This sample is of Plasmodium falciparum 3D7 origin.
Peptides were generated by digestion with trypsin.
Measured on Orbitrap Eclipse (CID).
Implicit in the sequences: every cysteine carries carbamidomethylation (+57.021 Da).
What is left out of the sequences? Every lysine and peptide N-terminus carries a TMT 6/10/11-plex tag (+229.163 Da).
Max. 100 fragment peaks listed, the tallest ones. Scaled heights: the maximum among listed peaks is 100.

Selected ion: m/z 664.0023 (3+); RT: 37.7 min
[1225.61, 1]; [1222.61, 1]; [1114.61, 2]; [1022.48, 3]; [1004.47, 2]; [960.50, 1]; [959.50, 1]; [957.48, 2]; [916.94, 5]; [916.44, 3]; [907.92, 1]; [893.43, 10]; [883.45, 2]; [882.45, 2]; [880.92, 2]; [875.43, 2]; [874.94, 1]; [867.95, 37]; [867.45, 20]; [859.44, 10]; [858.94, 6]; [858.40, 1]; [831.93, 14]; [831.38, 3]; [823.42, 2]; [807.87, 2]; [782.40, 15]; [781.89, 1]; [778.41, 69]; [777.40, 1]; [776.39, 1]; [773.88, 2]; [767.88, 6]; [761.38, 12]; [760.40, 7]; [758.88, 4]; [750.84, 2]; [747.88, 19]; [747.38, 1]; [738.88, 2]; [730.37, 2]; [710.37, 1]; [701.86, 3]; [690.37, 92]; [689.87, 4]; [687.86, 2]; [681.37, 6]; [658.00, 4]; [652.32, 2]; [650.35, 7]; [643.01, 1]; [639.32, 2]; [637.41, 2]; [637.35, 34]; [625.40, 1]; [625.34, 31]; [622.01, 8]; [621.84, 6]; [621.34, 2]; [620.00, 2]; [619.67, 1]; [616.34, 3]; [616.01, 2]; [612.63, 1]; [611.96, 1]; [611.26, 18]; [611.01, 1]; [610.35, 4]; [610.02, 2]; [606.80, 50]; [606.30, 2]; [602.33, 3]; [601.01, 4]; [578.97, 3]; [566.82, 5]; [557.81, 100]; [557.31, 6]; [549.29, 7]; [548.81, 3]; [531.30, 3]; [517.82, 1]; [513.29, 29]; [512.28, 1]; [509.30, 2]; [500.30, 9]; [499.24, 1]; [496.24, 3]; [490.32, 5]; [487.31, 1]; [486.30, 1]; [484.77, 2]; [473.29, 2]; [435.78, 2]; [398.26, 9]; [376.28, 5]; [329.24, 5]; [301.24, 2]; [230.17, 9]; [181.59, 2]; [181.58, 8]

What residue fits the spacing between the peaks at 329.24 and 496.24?
Measured gap 167.00 versus residue mass 167.00: a match to serine (S) with phosphorylation.

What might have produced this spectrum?
VS(+79.97)DKEDQCNK (99%)

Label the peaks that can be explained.
376.28 y1, 490.32 y2, 650.35 y3, 778.41 y4, 893.43 y5, 1022.48 y6, 690.37 y7(2+), 747.88 y8(2+), 831.38 y9(2+), 329.24 b1, 496.24 b2, 611.26 b3, 484.77 b4(2+), 549.29 b5(2+), 606.80 b6(2+), 750.84 b8(2+), 807.87 b9(2+), 473.29 y2-NH3, 760.40 y4-H2O, 761.38 y4-NH3, 875.43 y5-H2O, 1004.47 y6-H2O, 681.37 y7-H2O(2+), 738.88 y8-H2O(2+), 782.40 y9-H3PO4(2+), 398.26 b2-H3PO4, 513.29 b3-H3PO4, 435.78 b4-H3PO4(2+), 500.30 b5-H3PO4(2+), 1114.61 b6-H3PO4, 557.81 b6-H3PO4(2+), 621.84 b7-H3PO4(2+), 701.86 b8-H3PO4(2+), 758.88 b9-H3PO4(2+), 301.24 a1, 658.00 precursor-H2O(3+), 487.31 internal KE, 602.33 internal DKE, 230.17 tag ion

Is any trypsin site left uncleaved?
1 left uncut: after K4.